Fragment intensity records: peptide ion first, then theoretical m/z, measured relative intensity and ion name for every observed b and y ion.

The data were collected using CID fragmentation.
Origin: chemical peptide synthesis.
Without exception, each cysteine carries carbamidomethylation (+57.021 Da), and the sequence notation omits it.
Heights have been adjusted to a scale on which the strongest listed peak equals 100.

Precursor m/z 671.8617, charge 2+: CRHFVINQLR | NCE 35
    288.20 [5] = y2
    317.14 [26] = b2
    322.20 [3] = y5^2
    350.67 [3] = b5^2
    407.21 [4] = b6^2
    416.26 [6] = y3
    445.27 [3] = y7^2
    454.20 [9] = b3
    464.23 [10] = b7^2
    513.80 [27] = y8^2
    528.26 [35] = b8^2
    530.30 [17] = y4
    591.85 [9] = y9^2
    601.27 [15] = b4
    643.39 [43] = y5
    700.33 [27] = b5
    742.46 [27] = y6
    813.42 [23] = b6
    889.53 [48] = y7
    927.46 [13] = b7
    1026.58 [100] = y8
    1055.52 [12] = b8
    1168.60 [35] = b9

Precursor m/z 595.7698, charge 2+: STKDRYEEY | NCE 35
    182.08 [9] = y1
    189.09 [2] = b2
    294.66 [1] = b5^2
    311.12 [4] = y2
    317.18 [1] = b3
    376.19 [2] = b6^2
    432.21 [6] = b4
    437.68 [1] = y6^2
    440.17 [10] = y3
    440.71 [10] = b7^2
    501.73 [45] = y7^2
    505.23 [100] = b8^2
    552.25 [14] = y8^2
    588.31 [17] = b5
    751.37 [6] = b6
    759.33 [12] = y5
    874.36 [19] = y6
    880.42 [28] = b7
    1002.45 [10] = y7
    1009.46 [14] = b8
    1103.50 [1] = y8

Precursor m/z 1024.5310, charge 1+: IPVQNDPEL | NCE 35
    310.21 [1] = b3
    358.20 [9] = y3
    438.27 [7] = b4
    473.22 [1] = y4
    552.31 [7] = b5
    587.27 [1] = y5
    667.34 [100] = b6
    715.33 [5] = y6
    764.39 [1] = b7
    814.39 [2] = y7
    893.44 [17] = b8
    911.45 [15] = y8